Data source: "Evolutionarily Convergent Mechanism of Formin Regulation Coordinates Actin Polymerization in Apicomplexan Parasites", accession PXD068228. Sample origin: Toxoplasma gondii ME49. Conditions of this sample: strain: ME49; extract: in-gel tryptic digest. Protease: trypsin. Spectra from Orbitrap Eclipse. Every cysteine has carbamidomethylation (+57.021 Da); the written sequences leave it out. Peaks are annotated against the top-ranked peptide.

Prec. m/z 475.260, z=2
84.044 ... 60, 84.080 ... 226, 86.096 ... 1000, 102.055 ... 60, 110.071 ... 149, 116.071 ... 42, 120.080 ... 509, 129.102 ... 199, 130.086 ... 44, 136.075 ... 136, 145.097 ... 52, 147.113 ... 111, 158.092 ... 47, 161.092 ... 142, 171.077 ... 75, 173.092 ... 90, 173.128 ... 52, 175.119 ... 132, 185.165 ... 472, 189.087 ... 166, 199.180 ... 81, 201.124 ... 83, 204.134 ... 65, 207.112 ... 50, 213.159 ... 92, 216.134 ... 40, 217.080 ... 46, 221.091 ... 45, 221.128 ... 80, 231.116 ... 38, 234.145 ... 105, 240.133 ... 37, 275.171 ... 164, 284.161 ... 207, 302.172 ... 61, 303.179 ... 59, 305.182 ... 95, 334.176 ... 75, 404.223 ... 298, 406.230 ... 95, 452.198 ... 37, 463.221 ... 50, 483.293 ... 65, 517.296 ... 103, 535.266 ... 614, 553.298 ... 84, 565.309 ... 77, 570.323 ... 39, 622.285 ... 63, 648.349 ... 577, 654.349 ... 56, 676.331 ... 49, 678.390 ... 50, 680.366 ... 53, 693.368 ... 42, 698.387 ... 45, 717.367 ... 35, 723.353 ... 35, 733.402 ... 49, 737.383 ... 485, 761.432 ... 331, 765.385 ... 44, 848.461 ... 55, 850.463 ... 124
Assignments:
* 86.10 = imm. L/I
* 145.10 = int TA-CO
* 158.09 = y1-NH3
* 161.09 = a2
* 171.08 = b2-H2O
* 173.09 = int TA
* 173.13 = int SL-CO
* 175.12 = y1
* 189.09 = b2
* 201.12 = int SL
* 284.16 = b3-H2O
* 302.17 = b3
* 303.18 = y3
* 404.22 = y4
* 535.27 = y5
* 648.35 = y6
* 761.43 = y7
* 848.46 = y8
Peptide matches:
1) TSLLMTAGR | confident
Mods: none; Elemental formula: C39H72N12O13S; Share of listed intensity explained: 46%; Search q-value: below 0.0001; Protein: WD-40 repeat protein (TGME49_234610, S8EWL0); Protein positions: 390-398; Measured neutral mass: 948.505 Da; Residues whose order the peaks leave open: A7-G8